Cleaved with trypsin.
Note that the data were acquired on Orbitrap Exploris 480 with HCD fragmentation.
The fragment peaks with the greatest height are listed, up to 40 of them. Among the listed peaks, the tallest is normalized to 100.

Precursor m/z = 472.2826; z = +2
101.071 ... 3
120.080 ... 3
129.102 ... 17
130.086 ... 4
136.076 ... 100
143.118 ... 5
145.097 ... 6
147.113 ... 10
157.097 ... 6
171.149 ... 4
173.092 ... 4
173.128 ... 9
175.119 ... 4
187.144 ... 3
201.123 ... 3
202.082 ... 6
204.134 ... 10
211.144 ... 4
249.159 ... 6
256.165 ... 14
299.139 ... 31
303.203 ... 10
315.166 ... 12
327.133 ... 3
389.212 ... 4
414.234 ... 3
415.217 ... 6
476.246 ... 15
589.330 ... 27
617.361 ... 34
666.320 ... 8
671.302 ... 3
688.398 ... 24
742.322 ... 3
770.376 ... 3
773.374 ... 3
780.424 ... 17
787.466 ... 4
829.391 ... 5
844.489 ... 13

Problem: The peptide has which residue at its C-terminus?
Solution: K, that is, lysine.

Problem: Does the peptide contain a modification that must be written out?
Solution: None.

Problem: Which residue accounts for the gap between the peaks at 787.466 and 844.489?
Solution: Between the peaks lies a gap of 57.023, matching glycine (G), for which the residue mass is 57.021.

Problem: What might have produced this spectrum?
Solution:
- VGVVLSGGGAK 0.99

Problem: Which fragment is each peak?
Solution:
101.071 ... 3 ?
120.080 ... 3 ?
129.102 ... 17 a2
130.086 ... 4 y1-NH3
136.076 ... 100 ?
143.118 ... 5 ?
145.097 ... 6 ?
147.113 ... 10 y1
157.097 ... 6 b2
171.149 ... 4 ?
173.092 ... 4 ?
173.128 ... 9 ?
175.119 ... 4 ?
187.144 ... 3 ?
201.123 ... 3 y2-NH3
202.082 ... 6 internal SGG
204.134 ... 10 ?
211.144 ... 4 ?
249.159 ... 6 ?
256.165 ... 14 b3
299.139 ... 31 ?
303.203 ... 10 ?
315.166 ... 12 y4-NH3
327.133 ... 3 ?
389.212 ... 4 y5
414.234 ... 3 y10-NH3++
415.217 ... 6 ?
476.246 ... 15 y6
589.330 ... 27 y7
617.361 ... 34 ?
666.320 ... 8 ?
671.302 ... 3 ?
688.398 ... 24 y8
742.322 ... 3 ?
770.376 ... 3 ?
773.374 ... 3 ?
780.424 ... 17 ?
787.466 ... 4 y9
829.391 ... 5 ?
844.489 ... 13 y10